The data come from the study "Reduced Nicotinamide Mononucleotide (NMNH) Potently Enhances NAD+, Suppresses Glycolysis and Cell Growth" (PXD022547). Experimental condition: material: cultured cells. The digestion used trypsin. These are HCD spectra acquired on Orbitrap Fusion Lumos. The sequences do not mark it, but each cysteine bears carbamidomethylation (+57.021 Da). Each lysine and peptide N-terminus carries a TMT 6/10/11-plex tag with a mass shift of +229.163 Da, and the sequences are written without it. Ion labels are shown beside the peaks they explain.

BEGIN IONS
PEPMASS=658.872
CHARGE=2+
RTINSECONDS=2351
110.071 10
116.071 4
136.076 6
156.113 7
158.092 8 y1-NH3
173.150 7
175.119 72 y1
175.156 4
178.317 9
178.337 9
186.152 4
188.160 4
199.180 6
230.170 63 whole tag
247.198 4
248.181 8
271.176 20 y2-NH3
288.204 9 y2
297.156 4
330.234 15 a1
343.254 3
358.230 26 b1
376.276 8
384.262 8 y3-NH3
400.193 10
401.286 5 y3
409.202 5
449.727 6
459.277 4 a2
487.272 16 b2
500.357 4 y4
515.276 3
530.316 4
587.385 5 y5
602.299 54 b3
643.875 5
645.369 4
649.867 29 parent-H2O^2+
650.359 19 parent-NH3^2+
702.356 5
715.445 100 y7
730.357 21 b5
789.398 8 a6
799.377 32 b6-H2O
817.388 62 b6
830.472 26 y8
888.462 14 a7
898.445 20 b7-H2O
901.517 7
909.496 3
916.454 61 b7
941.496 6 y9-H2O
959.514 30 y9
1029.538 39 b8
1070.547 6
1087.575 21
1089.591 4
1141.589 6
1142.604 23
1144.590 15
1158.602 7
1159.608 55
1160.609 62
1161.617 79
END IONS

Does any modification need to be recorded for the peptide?
Yes, report deamidation on N3.

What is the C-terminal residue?
That is arginine (R).

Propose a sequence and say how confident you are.
QEN[Deamidated]GASVILR
Assignment confidence: high

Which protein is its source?
Elongation factor 1-delta (EEF1D, P29692), residues 39 to 48.